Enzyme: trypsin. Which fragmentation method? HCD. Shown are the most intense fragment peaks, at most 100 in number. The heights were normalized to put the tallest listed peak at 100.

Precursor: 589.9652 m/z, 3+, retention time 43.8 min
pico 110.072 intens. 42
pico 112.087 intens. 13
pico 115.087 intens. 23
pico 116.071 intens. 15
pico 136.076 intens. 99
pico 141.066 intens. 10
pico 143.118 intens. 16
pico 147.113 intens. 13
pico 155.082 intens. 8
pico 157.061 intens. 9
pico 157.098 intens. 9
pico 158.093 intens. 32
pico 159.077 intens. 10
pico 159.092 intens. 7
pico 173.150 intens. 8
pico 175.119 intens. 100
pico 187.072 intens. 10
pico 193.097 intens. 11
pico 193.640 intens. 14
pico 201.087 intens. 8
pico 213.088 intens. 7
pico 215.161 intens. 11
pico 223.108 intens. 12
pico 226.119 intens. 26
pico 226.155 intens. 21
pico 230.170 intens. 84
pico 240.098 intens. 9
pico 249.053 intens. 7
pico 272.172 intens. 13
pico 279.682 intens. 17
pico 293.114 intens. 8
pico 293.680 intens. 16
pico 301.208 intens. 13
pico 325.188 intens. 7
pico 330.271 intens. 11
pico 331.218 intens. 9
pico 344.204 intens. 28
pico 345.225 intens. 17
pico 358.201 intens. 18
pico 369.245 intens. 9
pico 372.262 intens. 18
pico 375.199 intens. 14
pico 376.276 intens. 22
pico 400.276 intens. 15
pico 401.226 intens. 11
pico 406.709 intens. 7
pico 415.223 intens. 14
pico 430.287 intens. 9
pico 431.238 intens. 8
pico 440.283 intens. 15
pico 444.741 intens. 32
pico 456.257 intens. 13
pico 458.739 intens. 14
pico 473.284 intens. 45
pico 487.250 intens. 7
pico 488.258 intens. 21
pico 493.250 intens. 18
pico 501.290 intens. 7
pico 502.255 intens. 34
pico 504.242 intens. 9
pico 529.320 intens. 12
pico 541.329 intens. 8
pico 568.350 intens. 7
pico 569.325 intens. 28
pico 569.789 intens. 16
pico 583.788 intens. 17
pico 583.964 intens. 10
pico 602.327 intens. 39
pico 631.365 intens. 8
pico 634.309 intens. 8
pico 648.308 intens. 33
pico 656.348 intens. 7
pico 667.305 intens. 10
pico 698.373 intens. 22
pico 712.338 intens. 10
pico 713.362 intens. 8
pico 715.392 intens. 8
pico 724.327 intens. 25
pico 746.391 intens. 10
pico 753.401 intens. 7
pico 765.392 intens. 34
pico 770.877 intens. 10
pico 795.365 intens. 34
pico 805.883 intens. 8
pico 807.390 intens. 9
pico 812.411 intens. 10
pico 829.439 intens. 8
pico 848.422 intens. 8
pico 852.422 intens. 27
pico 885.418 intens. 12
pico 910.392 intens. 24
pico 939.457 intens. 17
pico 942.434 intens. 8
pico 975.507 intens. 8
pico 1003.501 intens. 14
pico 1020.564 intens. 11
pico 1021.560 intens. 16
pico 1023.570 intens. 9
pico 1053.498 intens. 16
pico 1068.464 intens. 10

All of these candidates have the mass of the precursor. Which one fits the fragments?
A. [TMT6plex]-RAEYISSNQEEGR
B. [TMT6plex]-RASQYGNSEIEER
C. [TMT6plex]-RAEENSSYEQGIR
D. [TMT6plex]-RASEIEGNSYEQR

Answer C: [TMT6plex]-RAEENSSYEQGIR.

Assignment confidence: very strong
Assignments: immonium R-NH3 (112.087), immonium Y (136.076), y1-NH3 (158.093), y1 (175.119), b1 2+ (193.640), internal-AE (201.087), intact tag (230.170), internal-YE (293.114), b3 2+ (293.680), y3 (345.225), b4 2+ (358.201), b5-NH3 2+ (406.709), b5 2+ (415.223), b2-NH3 (440.283), y4-NH3 (456.257), b6 2+ (458.739), y4 (473.284), b7-H2O 2+ (493.250), b7 2+ (502.255), b3-NH3 (569.325), b8 2+ (583.788), precursor-H2O 3+ (583.964), y5 (602.327), b9 2+ (648.308), b4-NH3 (698.373), b10 2+ (712.338), b4 (715.392), y6 (765.392), b5-NH3 (812.411), b5 (829.439), y7 (852.422), y8 (939.457), a7 (975.507), b7 (1003.501), y9 (1053.498)